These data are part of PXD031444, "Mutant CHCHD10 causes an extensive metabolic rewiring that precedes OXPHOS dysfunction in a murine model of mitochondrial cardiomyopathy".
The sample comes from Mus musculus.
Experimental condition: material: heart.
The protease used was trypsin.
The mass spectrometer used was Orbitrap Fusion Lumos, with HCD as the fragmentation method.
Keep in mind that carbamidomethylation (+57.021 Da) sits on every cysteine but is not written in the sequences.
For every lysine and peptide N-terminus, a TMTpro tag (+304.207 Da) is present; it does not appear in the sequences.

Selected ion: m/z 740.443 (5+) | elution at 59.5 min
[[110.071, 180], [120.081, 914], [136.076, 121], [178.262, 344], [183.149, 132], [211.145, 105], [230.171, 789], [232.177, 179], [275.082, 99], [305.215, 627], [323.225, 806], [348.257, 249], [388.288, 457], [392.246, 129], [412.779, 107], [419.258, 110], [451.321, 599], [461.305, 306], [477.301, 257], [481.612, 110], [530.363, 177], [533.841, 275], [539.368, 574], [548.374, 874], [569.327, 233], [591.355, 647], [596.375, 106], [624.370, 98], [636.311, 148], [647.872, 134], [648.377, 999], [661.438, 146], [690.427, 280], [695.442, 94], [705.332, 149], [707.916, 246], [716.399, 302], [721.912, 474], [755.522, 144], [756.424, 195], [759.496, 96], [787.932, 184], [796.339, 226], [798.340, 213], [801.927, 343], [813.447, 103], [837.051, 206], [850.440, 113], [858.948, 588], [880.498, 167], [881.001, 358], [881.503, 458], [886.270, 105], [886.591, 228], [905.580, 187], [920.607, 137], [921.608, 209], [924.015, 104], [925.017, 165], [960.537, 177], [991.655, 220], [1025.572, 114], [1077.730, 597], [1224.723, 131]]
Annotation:
| m/z | ion |
|---|---|
| 451.321 | y1 |
| 548.374 | y2 |
| 1077.730 | y4 |
| 539.368 | y4++ |
| 755.522 | y5++ |
| 837.051 | y6++ |
| 886.591 | y7++ |
| 991.655 | y9++ |
| 661.438 | y9+++ |
| 392.246 | b1 |
| 412.779 | b2++ |
| 477.301 | b3++ |
| 533.841 | b4++ |
| 591.355 | b5++ |
| 648.377 | b6++ |
| 721.912 | b7++ |
| 801.927 | b8++ |
| 858.948 | b9++ |
| 530.363 | y2-H2O |
| 850.440 | b9-NH3++ |
| 183.149 | internal-PI-CO |
| 211.145 | internal-PI |
| 275.082 | internal-CN |
| 596.375 | internal-YK |
| 695.442 | internal-VYK |
| 905.580 | internal-PIVYK |
| 120.081 | immonium F |
| 136.076 | immonium Y |
| 305.215 | whole tag |
Best candidate: SKELDNFCNPIVYKPKPK
Probability: 99%
Runners-up: -
PTMs: only the fixed ones
Formula: C139[13C]35H282N30[15N]10O43S
Intensity explained: 55%
Protein's organism: Mus musculus
Observed mass: 3697.179 Da